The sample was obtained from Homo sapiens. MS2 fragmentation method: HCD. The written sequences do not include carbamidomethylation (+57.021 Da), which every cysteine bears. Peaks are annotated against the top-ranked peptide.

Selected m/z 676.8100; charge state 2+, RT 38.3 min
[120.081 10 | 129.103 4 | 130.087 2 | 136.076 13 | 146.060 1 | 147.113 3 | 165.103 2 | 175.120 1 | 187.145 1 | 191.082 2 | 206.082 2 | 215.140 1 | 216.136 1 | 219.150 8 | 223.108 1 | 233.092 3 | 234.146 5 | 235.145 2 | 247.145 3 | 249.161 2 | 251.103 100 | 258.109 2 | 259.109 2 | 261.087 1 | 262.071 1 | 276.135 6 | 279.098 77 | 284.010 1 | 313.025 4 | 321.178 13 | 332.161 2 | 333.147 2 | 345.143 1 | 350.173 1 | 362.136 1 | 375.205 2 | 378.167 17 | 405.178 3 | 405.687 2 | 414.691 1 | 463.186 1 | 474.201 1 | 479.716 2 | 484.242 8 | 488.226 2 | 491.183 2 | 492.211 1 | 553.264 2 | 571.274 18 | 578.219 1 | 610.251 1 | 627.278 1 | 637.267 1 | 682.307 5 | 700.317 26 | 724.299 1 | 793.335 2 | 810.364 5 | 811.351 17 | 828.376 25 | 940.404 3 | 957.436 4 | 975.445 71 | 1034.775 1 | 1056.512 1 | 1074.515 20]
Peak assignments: 147.113 (y1 +K) | 234.146 (y2 +S) | 321.178 (y3 +S) | 484.242 (y4 +Y) | 571.274 (y5 +S) | 700.317 (y6 +E) | 828.376 (y7 +Q) | 414.691 (y7(2+)) | 975.445 (y8 +F) | 488.226 (y8(2+)) | 1074.515 (y9 +V) | 279.098 (b2 +DY) | 378.167 (b3 +V) | 129.103 (y1-18) | 130.087 (y1-17) | 216.136 (y2-18) | 553.264 (y5-18) | 682.307 (y6-18) | 810.364 (y7-18) | 811.351 (y7-17) | 405.687 (y7-18(2+)) | 957.436 (y8-18) | 479.716 (y8-17(2+)) | 1056.512 (y9-18) | 261.087 (b2-18) | 251.103 (a2) | 350.173 (a3) | 219.150 (internal-VF-28) | 247.145 (internal-VF) | 258.109 (internal-QE) | 276.135 (internal-FQ) | 345.143 (internal-QES) | 375.205 (internal-VFQ) | 405.178 (internal-FQE) | 492.211 (internal-FQES) | 120.081 (imm F) | 136.076 (imm Y)
Top hit: DYVFQESYSSK
Match probability: 99%
Mods: none; Formula: C61H85N13O22; Precursor error: +9.0 ppm; Explained intensity: 91%; Cleavages seen: 9 of 10; Protein's organism: Homo sapiens; Neutral mass: 1351.605 Da